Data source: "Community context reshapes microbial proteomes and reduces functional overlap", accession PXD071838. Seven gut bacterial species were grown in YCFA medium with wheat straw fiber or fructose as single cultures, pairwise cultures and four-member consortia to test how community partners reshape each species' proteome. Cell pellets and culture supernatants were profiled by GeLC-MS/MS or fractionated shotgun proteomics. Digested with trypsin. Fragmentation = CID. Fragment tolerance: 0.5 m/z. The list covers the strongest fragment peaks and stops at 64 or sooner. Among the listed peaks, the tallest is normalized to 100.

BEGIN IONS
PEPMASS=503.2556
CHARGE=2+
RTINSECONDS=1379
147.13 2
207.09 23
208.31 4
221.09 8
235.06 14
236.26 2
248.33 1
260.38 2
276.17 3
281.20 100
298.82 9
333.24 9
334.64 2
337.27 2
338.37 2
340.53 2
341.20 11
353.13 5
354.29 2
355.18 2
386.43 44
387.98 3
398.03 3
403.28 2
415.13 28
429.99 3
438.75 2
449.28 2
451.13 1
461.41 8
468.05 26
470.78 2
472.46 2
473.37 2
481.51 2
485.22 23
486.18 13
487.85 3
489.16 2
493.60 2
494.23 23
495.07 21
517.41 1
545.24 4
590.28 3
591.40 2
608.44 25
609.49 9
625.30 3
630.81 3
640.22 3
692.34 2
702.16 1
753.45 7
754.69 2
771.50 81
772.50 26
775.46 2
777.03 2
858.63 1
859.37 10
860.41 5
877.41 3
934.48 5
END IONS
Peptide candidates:
- AYYFKGEK - 99%
Modifications: none
Calculated mass: 1004.4967 Da
Share of listed intensity explained: 52%
Backbone bonds with an ion: 7 of 7
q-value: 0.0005
Protein's organism: Butyrivibrio fibrisolvens
Observed mass: 1004.497 Da
Peak identities: {"771.50": "y6", "386.43": "y6(2+)", "772.50": "y6 iso1", "468.05": "y7(2+)", "608.44": "y5", "494.23": "precursor-18(2+)", "207.09": "a2", "235.06": "b2", "859.37": "b7", "333.24": "y3", "609.49": "y5 iso1", "461.41": "y4", "753.45": "y6-18", "860.41": "b7 iso1", "934.48": "y7", "545.24": "b4", "276.17": "y2", "147.13": "y1"}